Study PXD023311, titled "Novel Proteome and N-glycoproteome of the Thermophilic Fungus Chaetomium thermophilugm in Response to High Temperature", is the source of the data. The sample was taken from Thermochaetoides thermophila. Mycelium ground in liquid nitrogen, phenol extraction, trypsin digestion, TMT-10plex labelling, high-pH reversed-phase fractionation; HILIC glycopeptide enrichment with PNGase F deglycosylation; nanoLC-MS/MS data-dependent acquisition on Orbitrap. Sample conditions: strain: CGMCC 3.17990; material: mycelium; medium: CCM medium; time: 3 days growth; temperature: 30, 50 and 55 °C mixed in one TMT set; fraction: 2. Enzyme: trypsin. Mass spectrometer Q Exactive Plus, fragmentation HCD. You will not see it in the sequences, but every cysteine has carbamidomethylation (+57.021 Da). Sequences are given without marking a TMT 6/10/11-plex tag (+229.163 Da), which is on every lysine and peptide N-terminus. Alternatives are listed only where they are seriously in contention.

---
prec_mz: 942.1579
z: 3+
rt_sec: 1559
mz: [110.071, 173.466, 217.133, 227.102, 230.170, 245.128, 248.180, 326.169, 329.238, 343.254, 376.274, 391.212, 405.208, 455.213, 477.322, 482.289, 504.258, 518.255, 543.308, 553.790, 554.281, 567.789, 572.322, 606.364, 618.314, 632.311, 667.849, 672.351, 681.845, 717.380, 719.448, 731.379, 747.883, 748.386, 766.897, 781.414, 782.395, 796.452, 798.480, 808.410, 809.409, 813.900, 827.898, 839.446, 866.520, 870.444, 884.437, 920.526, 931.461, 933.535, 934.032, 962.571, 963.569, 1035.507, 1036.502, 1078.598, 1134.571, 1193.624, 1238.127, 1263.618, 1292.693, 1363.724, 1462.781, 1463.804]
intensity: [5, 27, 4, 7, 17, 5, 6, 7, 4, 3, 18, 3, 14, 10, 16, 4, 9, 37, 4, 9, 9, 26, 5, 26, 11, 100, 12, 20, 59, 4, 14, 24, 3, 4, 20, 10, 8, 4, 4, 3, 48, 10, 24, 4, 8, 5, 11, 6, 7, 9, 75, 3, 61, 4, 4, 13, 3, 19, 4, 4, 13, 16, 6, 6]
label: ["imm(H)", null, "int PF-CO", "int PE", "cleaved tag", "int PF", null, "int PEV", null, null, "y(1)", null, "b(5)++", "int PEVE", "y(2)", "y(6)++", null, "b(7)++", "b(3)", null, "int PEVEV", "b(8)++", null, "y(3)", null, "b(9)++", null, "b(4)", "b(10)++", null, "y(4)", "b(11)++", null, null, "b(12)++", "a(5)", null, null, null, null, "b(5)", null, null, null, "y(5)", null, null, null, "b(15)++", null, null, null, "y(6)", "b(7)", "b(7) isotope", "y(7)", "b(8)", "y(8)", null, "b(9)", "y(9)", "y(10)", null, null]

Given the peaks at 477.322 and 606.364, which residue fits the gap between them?
A gap of 129.042 fits glutamate (E), residue mass 129.043.

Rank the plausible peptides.
NAQEHPEVEVVAVN(deam)DPFIETK - very strong